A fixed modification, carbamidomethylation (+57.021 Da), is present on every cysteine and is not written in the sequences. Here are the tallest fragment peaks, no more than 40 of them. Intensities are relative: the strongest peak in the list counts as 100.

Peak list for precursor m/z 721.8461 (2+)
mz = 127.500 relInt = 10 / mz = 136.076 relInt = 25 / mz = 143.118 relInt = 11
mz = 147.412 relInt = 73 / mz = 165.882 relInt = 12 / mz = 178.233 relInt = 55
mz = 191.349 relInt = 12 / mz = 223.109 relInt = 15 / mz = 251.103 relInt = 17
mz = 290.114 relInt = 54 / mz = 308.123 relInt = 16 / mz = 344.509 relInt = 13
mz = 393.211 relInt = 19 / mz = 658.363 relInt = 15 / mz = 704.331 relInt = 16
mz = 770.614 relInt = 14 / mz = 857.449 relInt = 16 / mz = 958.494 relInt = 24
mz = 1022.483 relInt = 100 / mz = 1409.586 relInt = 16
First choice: YSGITEDQM[+15.9949]VGVK, probability 0.90
Elemental formula: C61H99N15O23S
Calculated mass: 1441.6759 Da
Mass error: +1.2 ppm
Matched intensity: 43%
Species: Trichoplusia ni
Observed mass: 1441.678 Da
Stretches of unproven order: Y1-S2, T5-K13
Identified fragments: y9 = 1022.483, b3-H2O = 290.114, immonium Y = 136.076, b2 = 251.103, b3 = 308.123, a2 = 223.109

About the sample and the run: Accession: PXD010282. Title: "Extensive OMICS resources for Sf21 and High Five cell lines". The study covers Spodoptera frugiperda and Trichoplusia ni. The sample: strain: High Five; material: cells; extract: tryptic peptides, high pH reversed-phase prefractionated; method: MaxQuant Andromeda peak list, HCD FTMS. Proteolytic enzyme: trypsin. Note that fragments of known charge are reported as if singly charged.